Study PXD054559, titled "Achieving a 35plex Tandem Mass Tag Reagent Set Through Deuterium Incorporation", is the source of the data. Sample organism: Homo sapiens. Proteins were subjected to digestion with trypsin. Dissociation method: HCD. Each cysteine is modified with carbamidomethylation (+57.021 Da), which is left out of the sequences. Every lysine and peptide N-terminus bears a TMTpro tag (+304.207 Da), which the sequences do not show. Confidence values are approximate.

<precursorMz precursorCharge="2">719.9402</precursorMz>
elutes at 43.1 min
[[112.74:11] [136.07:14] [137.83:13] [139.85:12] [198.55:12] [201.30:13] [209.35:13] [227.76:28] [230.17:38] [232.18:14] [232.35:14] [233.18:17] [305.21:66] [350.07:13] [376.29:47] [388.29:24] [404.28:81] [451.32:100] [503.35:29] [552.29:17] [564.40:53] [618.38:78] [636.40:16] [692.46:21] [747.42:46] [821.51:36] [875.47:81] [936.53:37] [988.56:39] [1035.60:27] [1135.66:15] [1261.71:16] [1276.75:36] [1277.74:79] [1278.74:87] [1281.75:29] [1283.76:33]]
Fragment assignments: y1 +K 451.32; y2 +L 564.40; y3 +Q 692.46; y4 +E 821.51; y5 +D 936.53; y6 +V 1035.60; b1 +V 404.28; b2 +V 503.35; b3 +D 618.38; b4 +E 747.42; b5 +Q 875.47; b6 +L 988.56; a1 376.29; intact tag 305.21
Peptide matches:
- VVDEQLK (secure)
Chemical formula: C52[13C]14H113N11[15N]4O19 | Error: -2.1 ppm | Bonds covered: 6 of 6 | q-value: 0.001 | Protein: F-actin-uncapping protein LRRC16A (CARMIL1, Q5VZK9) | Neutral mass: 1437.866 Da